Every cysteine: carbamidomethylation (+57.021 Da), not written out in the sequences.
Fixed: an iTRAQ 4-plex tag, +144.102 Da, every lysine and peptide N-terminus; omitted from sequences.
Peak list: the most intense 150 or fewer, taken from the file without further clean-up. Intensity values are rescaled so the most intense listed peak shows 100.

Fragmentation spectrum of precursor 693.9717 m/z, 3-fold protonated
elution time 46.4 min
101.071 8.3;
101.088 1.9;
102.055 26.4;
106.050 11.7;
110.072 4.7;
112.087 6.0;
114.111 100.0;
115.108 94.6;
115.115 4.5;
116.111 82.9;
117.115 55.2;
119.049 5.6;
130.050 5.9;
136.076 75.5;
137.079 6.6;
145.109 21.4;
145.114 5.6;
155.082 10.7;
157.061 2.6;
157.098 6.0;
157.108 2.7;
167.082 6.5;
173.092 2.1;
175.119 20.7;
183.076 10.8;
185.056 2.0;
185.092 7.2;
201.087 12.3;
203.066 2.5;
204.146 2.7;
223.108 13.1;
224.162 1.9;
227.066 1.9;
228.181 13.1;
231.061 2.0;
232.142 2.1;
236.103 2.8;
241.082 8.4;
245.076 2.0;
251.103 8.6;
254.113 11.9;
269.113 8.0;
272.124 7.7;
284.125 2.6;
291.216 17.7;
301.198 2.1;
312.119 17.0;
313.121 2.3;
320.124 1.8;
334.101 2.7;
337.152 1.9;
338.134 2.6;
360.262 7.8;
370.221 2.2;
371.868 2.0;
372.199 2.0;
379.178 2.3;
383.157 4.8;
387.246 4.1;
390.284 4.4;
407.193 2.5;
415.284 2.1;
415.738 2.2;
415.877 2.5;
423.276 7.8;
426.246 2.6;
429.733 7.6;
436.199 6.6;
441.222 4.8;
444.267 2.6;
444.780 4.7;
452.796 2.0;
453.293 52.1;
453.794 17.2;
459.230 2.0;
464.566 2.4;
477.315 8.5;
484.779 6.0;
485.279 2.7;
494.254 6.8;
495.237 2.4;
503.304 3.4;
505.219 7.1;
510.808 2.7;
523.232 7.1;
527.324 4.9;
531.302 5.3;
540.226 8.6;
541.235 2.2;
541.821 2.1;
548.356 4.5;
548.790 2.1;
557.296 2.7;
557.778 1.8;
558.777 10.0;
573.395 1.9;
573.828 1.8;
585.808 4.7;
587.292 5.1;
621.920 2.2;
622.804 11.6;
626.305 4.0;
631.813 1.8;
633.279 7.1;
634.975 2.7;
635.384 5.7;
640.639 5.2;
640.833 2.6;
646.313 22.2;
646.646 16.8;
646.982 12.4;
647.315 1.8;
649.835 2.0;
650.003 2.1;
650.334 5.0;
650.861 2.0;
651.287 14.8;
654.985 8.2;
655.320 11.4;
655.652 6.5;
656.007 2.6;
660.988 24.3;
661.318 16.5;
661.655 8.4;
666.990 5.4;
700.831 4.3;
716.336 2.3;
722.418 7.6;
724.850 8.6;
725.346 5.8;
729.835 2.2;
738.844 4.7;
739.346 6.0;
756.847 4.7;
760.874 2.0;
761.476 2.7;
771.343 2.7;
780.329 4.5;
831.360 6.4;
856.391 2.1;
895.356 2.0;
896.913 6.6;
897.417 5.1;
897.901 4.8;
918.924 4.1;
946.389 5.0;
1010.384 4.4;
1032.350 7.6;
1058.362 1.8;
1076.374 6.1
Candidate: SM[Oxidation]GSQEDDSGNKPSSYS (0.99)
Mods: oxidation on M2 | Formula: C77[13C]6H130N22[15N]2O36S | Theoretical neutral mass: 2078.8942 Da | Mass error: -0.5 ppm | Organism: Mus musculus | Measured neutral mass: 2078.893 Da | Order taken from the database: S9-K12, P13-S15
What each peak is:
101.07 imm Q
102.06 imm E
106.05 y1
114.11 reporter ion
115.11 reporter ion
115.12 reporter ion
116.11 reporter ion
117.12 reporter ion
136.08 imm Y
137.08 imm Y isotope
145.11 tag ion
204.15 a1
232.14 b1
251.10 y2-H2O
254.11 PSS-H2O internal
269.11 y2
272.12 PSS internal
338.13 y3-H2O
372.20 b3-CH4SO
379.18 b2
436.20 b3
444.27 GNK internal
459.23 b4-CH4SO
495.24 a4
505.22 b4-H2O
523.23 b4
531.30 SGNK internal
540.23 y5
541.24 y5 isotope
587.29 b5-CH4SO
633.28 b5-H2O
651.29 b5
716.34 b6-CH4SO
780.33 b6
831.36 b7-CH4SO
895.36 b7
897.90 b15-NH3++
946.39 b8-CH4SO
1010.38 b8

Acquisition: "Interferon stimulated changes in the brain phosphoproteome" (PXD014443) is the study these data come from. Origin (species): Mus musculus. Sample conditions: material: primary astrocytes; extract: singly phosphorylated peptides; fraction: 2. Proteins were cut into peptides with trypsin. Acquisition instrument: Q Exactive.